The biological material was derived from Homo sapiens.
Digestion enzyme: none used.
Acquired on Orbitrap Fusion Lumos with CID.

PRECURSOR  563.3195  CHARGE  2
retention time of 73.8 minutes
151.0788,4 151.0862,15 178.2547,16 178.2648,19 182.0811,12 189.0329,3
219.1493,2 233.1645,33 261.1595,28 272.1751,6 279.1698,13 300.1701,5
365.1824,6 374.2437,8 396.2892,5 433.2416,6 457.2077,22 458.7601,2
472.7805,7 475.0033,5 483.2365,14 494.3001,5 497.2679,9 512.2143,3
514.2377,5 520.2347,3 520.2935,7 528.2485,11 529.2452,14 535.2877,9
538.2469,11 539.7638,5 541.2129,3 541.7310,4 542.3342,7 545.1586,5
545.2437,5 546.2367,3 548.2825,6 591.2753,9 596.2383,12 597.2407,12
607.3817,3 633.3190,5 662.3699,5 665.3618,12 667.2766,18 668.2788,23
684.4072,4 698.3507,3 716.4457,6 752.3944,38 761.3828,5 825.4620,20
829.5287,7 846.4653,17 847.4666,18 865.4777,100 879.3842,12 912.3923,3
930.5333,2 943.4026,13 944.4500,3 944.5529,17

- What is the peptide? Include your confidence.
  FILSVRLDY
Confidence: 0.99

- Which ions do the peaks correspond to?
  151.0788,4 [?] 151.0862,15 [?] 178.2547,16 [?] 178.2648,19 [?] 182.0811,12 [y1] 189.0329,3 [?]
219.1493,2 [?] 233.1645,33 [a2] 261.1595,28 [b2] 272.1751,6 [?] 279.1698,13 [?] 300.1701,5 [?]
365.1824,6 [?] 374.2437,8 [b3] 396.2892,5 [?] 433.2416,6 [y7 2+] 457.2077,22 [?] 458.7601,2 [?]
472.7805,7 [b8 2+] 475.0033,5 [?] 483.2365,14 [?] 494.3001,5 [?] 497.2679,9 [?] 512.2143,3 [?]
514.2377,5 [?] 520.2347,3 [?] 520.2935,7 [?] 528.2485,11 [?] 529.2452,14 [?] 535.2877,9 [?]
538.2469,11 [?] 539.7638,5 [?] 541.2129,3 [?] 541.7310,4 [?] 542.3342,7 [b5-H2O] 545.1586,5 [?]
545.2437,5 [?] 546.2367,3 [?] 548.2825,6 [y4-H2O] 591.2753,9 [?] 596.2383,12 [?] 597.2407,12 [?]
607.3817,3 [?] 633.3190,5 [?] 662.3699,5 [?] 665.3618,12 [y5] 667.2766,18 [?] 668.2788,23 [?]
684.4072,4 [?] 698.3507,3 [?] 716.4457,6 [b6] 752.3944,38 [y6] 761.3828,5 [?] 825.4620,20 [?]
829.5287,7 [b7] 846.4653,17 [?] 847.4666,18 [y7-H2O] 865.4777,100 [y7] 879.3842,12 [?] 912.3923,3 [?]
930.5333,2 [?] 943.4026,13 [?] 944.4500,3 [?] 944.5529,17 [b8]
Another precursor seems to contribute: GLM(ox)DYAFQY [z=2] - 457.21 y3; 528.25 y4; 596.24 b5; 667.28 b6